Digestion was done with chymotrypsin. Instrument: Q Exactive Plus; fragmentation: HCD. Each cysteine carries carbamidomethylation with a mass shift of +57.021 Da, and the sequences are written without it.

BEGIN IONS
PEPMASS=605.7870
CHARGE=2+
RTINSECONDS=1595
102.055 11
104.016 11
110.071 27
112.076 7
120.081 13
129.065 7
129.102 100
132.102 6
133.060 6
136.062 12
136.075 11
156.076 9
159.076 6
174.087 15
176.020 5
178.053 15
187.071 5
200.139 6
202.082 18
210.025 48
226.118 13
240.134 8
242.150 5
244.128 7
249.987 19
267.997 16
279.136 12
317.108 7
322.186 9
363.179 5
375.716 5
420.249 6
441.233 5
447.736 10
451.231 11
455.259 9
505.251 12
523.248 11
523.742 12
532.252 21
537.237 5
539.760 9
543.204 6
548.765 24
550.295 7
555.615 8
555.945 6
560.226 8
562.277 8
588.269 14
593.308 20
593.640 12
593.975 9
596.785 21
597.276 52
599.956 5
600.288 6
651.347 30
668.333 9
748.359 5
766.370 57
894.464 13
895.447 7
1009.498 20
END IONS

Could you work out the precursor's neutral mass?
By the relation M = (m/z − 1.00728) × 2, M is 1209.559 Da.

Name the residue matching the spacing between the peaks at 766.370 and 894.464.
The difference is 128.094, which corresponds to lysine (K), residue mass 128.095.

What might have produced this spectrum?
{"NSDKDTVERF": 0.99}

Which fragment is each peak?
  766.37 y6
  597.28 precursor-NH3^2
  651.35 y5
  548.77 y9^2
  596.79 precursor-H2O^2
  1009.50 y8
  202.08 b2
  174.09 a2
  894.46 y7
  120.08 Imm-F
  505.25 y8^2
  523.25 b9^2
  451.23 y3
  102.06 Imm-E
  447.74 y7^2
  322.19 y2
  539.76 y9-H2O^2
  560.23 b5
  550.30 y4
  317.11 b3
  543.20 b5-NH3
  748.36 y6-H2O

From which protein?
Kinesin-like protein KIF1A (KIF1A, Q12756), residues 1608 to 1617.